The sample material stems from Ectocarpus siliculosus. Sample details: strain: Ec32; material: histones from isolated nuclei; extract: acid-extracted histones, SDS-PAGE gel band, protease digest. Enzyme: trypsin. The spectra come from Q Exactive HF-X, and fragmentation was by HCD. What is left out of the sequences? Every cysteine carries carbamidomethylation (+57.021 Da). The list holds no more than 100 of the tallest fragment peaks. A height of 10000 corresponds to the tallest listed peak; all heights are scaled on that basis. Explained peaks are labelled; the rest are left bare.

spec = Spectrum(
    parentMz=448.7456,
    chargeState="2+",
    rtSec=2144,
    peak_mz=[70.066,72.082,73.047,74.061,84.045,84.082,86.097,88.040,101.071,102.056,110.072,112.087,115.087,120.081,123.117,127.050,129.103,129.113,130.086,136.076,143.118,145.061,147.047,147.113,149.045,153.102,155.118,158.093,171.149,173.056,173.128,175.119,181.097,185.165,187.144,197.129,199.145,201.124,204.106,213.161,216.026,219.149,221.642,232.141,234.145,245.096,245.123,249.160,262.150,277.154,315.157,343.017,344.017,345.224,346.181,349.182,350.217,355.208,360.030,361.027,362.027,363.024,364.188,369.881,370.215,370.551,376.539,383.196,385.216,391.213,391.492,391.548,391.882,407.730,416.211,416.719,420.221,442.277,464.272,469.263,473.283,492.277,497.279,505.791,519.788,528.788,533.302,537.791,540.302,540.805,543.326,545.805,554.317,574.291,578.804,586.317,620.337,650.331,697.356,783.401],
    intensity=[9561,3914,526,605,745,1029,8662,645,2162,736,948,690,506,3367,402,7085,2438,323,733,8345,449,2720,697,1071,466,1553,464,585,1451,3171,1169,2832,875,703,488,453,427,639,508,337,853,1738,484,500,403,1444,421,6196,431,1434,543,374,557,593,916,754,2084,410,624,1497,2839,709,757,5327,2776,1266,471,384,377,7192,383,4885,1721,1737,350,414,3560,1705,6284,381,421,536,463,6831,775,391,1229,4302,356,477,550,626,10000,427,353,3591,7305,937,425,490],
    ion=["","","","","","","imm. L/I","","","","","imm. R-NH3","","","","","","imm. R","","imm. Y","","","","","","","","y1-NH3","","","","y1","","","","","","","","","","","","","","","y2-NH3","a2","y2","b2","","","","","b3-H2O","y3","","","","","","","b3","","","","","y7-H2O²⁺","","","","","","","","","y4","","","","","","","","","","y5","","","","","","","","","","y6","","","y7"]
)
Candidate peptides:
1. LYSIASSR: 99%
PTMs: none
Error: +0.4 ppm
Bonds covered: 7 of 7
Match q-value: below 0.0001
From protein: ferredoxin--NADP(+) reductase (Esi_0112_0005, D8LCX8)
Protein positions: 160-167
Taxon: Ectocarpus siliculosus